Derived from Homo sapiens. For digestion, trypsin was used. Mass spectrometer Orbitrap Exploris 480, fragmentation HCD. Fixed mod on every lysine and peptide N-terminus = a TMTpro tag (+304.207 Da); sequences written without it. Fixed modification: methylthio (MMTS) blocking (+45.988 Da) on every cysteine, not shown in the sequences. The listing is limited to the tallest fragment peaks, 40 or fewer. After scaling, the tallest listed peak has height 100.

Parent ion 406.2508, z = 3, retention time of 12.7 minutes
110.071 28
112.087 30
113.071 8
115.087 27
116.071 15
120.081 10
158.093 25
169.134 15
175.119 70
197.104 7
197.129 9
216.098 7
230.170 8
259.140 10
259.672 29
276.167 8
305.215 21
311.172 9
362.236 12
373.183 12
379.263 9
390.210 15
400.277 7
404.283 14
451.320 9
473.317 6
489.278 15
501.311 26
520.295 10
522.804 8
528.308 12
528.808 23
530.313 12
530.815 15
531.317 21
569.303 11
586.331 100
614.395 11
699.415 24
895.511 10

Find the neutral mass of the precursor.
It is 1215.731 Da, since (m/z − 1.00728) × 3 gives that value.

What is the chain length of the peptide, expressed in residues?
The peptide is 8 residues long.

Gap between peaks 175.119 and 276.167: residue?
They sit 101.048 apart, and that matches threonine (T) (residue mass 101.048).

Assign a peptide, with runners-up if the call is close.
1. GRIPVNTR - confident

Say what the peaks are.
586.33: y5
175.12: y1
112.09: immonium R-NH3
259.67: b2²⁺
501.31: b2-NH3
158.09: y1-NH3
699.42: y6
305.22: tag ion
489.28: y4
390.21: y3
169.13: int(PV-CO)
373.18: y3-NH3
362.24: b1
614.40: b3-NH3
569.30: y5-NH3
259.14: y2-NH3
311.17: int(PVN)
197.13: int(PV)
276.17: y2
216.10: int(NT)

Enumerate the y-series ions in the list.
y1, y2, y3, y4, y5 and y6.

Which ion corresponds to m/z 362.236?
Peak m/z 362.236 -> b1: the first residue (G), charge 1+.

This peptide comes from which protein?
Dihydrolipoyl dehydrogenase, mitochondrial (DLD, P09622), residues 335 to 342.